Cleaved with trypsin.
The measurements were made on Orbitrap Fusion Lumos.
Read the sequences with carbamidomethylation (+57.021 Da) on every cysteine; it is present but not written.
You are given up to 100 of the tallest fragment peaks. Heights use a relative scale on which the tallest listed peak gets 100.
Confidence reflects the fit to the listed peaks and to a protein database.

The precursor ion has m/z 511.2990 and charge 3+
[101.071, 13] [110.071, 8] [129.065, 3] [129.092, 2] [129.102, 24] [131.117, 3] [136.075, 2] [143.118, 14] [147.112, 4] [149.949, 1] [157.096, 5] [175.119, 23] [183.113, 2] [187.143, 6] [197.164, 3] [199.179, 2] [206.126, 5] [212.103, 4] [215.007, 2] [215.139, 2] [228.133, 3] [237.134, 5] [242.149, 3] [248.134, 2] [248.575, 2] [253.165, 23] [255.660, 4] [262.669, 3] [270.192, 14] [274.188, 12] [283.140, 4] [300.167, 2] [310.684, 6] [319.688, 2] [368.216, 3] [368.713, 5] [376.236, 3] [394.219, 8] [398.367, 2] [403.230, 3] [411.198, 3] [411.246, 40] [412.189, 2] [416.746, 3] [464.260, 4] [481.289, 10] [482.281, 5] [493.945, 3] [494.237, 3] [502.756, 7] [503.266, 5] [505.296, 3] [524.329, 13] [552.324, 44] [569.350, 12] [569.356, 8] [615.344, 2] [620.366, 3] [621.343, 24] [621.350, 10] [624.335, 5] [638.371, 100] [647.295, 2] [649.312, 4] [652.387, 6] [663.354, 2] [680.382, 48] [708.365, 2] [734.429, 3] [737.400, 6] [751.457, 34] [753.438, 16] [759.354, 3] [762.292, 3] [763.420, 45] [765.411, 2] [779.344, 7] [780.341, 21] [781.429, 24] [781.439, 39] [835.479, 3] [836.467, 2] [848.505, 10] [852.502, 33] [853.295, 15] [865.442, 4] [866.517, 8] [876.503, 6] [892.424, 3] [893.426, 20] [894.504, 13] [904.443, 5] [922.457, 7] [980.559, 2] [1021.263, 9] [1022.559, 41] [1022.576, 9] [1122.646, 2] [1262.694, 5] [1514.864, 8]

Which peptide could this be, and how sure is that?
LRPGGAQTLQVHVR
Match probability: 99%

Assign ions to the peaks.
[(175.119, "y1"), (274.188, "y2"), (411.246, "y3"), (206.126, "y3²⁺"), (255.660, "y4²⁺"), (638.371, "y5"), (319.688, "y5²⁺"), (751.457, "y6"), (376.236, "y6²⁺"), (852.502, "y7"), (980.559, "y8"), (1262.694, "y12"), (270.192, "b2"), (481.289, "b5"), (552.324, "b6"), (680.382, "b7"), (781.429, "b8"), (894.504, "b9"), (1022.576, "b10"), (394.219, "y3-NH3"), (621.343, "y5-NH3"), (734.429, "y6-NH3"), (835.479, "y7-NH3"), (253.165, "b2-NH3"), (464.260, "b5-NH3"), (663.354, "b7-NH3"), (763.420, "b8-H2O"), (876.503, "b9-H2O"), (524.329, "a6"), (652.387, "a7"), (753.438, "a8"), (866.517, "a9"), (505.296, "precursor-H2O³⁺"), (129.065, "int(GA)"), (187.143, "int(TL-CO)"), (212.103, "int(PGG)"), (215.139, "int(TL)"), (228.133, "int(QV)"), (237.134, "int(VH)"), (242.149, "int(LQ)"), (283.140, "int(PGGA)"), (411.198, "int(PGGAQ)"), (101.071, "imm. Q"), (110.071, "imm. H")]

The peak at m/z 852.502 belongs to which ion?
Identity of m/z 852.502: y7 - the last 7 residues (TLQVHVR), charge 1+.

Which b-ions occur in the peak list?
b2, b5, b6, b7, b8, b9 and b10.

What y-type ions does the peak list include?
y1, y2, y3, y4, y5, y6, y7, y8 and y12.